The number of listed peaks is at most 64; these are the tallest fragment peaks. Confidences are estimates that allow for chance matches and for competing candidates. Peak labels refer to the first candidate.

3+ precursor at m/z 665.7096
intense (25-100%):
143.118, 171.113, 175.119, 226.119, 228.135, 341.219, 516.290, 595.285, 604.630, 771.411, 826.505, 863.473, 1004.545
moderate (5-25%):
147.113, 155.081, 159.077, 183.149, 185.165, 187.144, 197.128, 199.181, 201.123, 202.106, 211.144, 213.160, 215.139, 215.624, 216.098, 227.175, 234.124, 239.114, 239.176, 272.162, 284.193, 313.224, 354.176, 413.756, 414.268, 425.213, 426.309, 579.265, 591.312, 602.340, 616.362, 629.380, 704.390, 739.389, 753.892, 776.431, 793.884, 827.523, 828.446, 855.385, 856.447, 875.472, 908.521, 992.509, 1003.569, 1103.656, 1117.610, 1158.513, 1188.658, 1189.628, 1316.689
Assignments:
- 147.113: y1
- 875.472: y8
- 1004.545: y9
- 1117.610: y10
- 1188.658: y11
- 1316.689: y12
- 771.411: y14++
- 171.113: b2
- 284.193: b3
- 341.219: b4
- 143.118: a2
- 313.224: a4
- 228.135: int(GLG)
- 354.176: int(PQQ)
- 414.268: int(TAIK)
- 425.213: int(PQQA)
Proposed sequence: LGLGLPQQALEDAETAIKK
Conf.: near certain, 99%
Not ruled out: none close
Modifications: none
Monoisotopic mass: 1994.1048 Da
Precursor mass error: +1.1 ppm
Matched intensity: 34%
Bonds covered: 10 of 18
Protein: Uncharacterized protein (Esi_0002_0117, D7FQ24)
Stretches of unproven order: L1-G2, P6-Q7, D12-K18

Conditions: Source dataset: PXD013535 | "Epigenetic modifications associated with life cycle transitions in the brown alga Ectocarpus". Taxon: Ectocarpus siliculosus. Sample details: strain: Ec32; material: histones from isolated nuclei; extract: acid-extracted histones, SDS-PAGE gel band, protease digest. Digestion enzyme: trypsin. Measured on Q Exactive HF-X (HCD).